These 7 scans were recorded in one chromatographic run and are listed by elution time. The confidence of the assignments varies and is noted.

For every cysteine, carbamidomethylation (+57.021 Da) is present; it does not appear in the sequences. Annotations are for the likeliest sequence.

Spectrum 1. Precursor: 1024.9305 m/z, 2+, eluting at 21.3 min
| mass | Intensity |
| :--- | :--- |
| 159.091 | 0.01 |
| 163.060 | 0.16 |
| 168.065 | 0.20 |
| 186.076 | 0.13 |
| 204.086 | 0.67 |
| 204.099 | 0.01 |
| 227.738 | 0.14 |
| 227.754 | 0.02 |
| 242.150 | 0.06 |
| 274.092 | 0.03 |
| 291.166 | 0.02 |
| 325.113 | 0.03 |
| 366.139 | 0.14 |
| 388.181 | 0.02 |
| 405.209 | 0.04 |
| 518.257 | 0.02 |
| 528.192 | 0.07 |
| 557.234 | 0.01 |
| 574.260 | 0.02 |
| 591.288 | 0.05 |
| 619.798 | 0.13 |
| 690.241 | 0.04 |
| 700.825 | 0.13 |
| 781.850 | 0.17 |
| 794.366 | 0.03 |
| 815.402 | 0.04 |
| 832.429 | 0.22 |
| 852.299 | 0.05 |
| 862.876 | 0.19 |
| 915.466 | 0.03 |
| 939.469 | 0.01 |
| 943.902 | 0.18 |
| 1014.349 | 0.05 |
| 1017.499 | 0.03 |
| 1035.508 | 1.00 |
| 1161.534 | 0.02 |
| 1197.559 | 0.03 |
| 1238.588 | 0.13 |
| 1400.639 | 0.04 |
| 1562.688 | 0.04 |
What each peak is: [(291.17, "y3 +GSK"), (405.21, "y4 +N"), (591.29, "y5 +W"), (242.15, "b2 +LQ"), (388.18, "y4-NH3"), (574.26, "y5-NH3"), (168.07, "oxonium HexNAc-2H2O"), (186.08, "oxonium HexNAc-H2O"), (204.09, "oxonium HexNAc"), (366.14, "oxonium HexHexNAc"), (518.26, "Y1 2+"), (528.19, "oxonium Hex2HexNAc"), (619.80, "Y2 2+"), (700.83, "Y3 2+"), (781.85, "Y4 2+"), (832.43, "Y0"), (862.88, "Y5 2+"), (1035.51, "Y1"), (1238.59, "Y2"), (1400.64, "Y3"), (1562.69, "Y4"), (159.09, "W immonium")]
Sequence: LQWNGSK, glycosylated (about 1216 Da of glycan, composition uncertain) (0.90)

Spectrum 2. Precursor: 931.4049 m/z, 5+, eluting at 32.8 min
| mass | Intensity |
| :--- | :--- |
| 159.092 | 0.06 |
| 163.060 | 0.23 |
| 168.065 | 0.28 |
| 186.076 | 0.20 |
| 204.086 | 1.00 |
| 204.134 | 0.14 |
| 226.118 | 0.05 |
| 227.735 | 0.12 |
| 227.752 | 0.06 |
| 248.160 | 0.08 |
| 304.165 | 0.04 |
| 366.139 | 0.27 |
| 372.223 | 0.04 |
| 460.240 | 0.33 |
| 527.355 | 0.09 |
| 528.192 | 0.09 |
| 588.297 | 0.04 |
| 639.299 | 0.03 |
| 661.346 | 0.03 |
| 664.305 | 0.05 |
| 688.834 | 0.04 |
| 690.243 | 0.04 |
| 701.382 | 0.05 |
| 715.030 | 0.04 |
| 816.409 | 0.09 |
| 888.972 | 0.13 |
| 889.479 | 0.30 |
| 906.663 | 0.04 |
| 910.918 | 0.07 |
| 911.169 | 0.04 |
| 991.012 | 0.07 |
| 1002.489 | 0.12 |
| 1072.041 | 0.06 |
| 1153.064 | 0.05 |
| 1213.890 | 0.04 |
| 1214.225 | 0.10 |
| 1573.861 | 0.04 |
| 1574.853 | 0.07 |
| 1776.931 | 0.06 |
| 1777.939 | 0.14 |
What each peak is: none
Sequence: no peptide assigned

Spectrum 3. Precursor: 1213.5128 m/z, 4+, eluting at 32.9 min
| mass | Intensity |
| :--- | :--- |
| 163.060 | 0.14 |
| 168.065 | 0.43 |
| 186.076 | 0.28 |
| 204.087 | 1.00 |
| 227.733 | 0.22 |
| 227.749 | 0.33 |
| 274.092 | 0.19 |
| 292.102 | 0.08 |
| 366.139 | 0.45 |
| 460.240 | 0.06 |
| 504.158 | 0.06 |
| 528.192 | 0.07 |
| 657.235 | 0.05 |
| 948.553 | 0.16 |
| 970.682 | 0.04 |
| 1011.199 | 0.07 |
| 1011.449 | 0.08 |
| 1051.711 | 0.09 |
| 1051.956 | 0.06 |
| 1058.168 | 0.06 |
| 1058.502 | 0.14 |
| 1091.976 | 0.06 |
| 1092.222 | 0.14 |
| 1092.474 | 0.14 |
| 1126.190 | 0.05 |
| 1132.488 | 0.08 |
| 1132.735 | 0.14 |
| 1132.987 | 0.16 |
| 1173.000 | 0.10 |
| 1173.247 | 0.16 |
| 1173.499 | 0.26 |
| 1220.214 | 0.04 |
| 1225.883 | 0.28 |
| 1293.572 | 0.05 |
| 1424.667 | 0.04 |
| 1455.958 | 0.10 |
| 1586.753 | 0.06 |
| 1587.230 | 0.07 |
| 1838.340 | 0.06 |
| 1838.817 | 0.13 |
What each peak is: none
Sequence: unknown

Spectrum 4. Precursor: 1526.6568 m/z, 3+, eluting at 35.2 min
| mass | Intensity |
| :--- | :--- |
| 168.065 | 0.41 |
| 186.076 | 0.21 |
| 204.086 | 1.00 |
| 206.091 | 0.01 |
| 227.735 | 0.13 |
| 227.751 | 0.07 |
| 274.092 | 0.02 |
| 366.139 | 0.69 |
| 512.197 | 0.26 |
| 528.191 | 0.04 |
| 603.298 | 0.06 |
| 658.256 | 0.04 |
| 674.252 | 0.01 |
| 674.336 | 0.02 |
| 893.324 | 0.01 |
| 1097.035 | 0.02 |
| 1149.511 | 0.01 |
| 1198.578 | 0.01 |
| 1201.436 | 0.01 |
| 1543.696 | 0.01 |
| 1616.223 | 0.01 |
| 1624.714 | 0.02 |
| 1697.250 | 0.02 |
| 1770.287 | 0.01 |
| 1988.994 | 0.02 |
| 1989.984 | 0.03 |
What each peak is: none
Sequence: none found

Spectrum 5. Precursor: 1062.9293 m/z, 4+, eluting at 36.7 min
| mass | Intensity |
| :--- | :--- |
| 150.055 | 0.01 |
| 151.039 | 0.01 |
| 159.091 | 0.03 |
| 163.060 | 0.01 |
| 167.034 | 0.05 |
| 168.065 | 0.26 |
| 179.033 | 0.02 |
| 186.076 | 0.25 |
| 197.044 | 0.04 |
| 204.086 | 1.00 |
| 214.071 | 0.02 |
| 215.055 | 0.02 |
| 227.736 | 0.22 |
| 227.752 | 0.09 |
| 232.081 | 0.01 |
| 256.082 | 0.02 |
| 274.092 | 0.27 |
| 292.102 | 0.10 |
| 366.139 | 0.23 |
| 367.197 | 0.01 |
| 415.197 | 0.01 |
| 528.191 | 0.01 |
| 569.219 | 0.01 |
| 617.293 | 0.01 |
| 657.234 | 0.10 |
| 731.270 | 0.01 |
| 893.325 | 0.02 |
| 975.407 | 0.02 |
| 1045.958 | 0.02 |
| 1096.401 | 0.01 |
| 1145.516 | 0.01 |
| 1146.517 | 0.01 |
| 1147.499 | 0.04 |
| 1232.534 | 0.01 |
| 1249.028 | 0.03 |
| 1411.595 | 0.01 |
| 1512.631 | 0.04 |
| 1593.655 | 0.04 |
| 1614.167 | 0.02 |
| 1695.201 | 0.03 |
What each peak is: [(367.20, "y3 +GYK"), (617.29, "y5 +SY"), (975.41, "y8 +NDE"), (1145.52, "y10 +GL"), (1232.53, "y11 +S"), (415.20, "b3 +LDW"), (168.07, "oxonium HexNAc-2H2O"), (186.08, "oxonium HexNAc-H2O"), (204.09, "oxonium HexNAc"), (274.09, "oxonium NeuAc-H2O"), (292.10, "oxonium NeuAc"), (366.14, "oxonium HexHexNAc"), (528.19, "oxonium Hex2HexNAc"), (657.23, "oxonium HexHexNAcNeuAc"), (1045.96, "Y0 2+"), (1147.50, "Y1 2+"), (1249.03, "Y2 2+"), (159.09, "W immonium"), (1146.52, "y10 M+1")]
Sequence: LDWLGN[Glycan:HexNAc6Hex4NeuAc1]CSGLNDESYGYK (0.90)
Molecular formula: C174H266N30O90S
Residues whose order the peaks leave open: L1-W3, L4-C7, G9-L10, N11-E13, S14-Y15, G16-K18

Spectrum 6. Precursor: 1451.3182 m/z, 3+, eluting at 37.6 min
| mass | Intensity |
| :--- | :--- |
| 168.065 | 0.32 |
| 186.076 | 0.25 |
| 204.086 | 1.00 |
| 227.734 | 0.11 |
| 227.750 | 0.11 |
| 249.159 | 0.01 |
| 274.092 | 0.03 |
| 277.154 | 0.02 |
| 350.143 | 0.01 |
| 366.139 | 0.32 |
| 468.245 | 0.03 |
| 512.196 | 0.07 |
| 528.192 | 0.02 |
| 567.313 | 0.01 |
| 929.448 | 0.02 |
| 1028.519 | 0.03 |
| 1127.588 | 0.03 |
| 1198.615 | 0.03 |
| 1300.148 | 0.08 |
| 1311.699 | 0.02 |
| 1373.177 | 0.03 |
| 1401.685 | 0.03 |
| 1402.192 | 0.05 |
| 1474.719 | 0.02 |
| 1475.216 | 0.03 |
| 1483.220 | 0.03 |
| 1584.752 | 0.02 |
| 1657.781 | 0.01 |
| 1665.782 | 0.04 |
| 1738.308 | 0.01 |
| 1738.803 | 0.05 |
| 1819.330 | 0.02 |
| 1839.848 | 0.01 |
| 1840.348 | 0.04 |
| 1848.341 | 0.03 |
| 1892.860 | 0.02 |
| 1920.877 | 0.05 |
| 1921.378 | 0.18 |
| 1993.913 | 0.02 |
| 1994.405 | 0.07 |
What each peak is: [(468.25, "y4"), (567.31, "y5 +V"), (277.15, "b2 +YI"), (929.45, "b7"), (1028.52, "b8 +V"), (1127.59, "b9 +V"), (1198.62, "b10 +A"), (1311.70, "b11 +L"), (249.16, "a2"), (168.07, "oxonium HexNAc-2H2O"), (186.08, "oxonium HexNAc-H2O"), (204.09, "oxonium HexNAc"), (366.14, "oxonium HexHexNAc"), (512.20, "oxonium HexHexNAcFuc"), (528.19, "oxonium Hex2HexNAc"), (1300.15, "Y1 2+"), (1373.18, "Y1+Fuc 2+"), (1401.69, "Y2 2+"), (1474.72, "Y2+Fuc 2+"), (1402.19, "Y2 2+ M+1"), (1475.22, "Y2+Fuc 2+ M+1")]
Sequence: YIITWDHVVALSNESTVTGYK carrying about 1956 Da of N-glycan of unsettled composition (0.90)

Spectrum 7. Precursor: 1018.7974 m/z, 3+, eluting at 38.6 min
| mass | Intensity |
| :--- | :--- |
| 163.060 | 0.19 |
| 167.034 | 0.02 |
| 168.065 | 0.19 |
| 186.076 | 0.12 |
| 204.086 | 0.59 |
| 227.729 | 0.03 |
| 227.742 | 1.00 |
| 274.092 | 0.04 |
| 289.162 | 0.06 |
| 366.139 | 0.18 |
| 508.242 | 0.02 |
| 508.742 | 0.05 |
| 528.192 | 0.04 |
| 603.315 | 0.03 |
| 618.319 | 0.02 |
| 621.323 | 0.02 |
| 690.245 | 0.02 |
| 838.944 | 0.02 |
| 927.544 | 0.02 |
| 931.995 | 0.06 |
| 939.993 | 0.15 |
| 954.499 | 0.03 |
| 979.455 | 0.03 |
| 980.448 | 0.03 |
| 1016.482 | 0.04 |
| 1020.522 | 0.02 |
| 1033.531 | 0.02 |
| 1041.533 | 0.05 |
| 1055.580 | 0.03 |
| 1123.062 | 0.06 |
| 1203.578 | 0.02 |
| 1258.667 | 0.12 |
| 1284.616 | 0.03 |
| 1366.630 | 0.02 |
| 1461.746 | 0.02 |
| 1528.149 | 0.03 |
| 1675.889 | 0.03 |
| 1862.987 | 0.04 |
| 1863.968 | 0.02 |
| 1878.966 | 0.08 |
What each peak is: [(289.16, "y2 +NR"), (618.32, "y5 +TLD"), (1055.58, "y9"), (508.24, "b5"), (621.32, "b6 +I"), (603.32, "b6-H2O"), (168.07, "oxonium HexNAc-2H2O"), (186.08, "oxonium HexNAc-H2O"), (204.09, "oxonium HexNAc"), (366.14, "oxonium HexHexNAc"), (528.19, "oxonium Hex2HexNAc"), (939.99, "Y1 2+"), (1041.53, "Y2 2+"), (1203.58, "Y4 2+"), (1284.62, "Y5 2+"), (1675.89, "Y0"), (1878.97, "Y1")]
Sequence: LSYSGIPLNLTLDNR plus an N-glycan near 1378 Da; its composition is open (0.90)

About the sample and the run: Protein cleavage by trypsin. Fragmentation was done with HCD.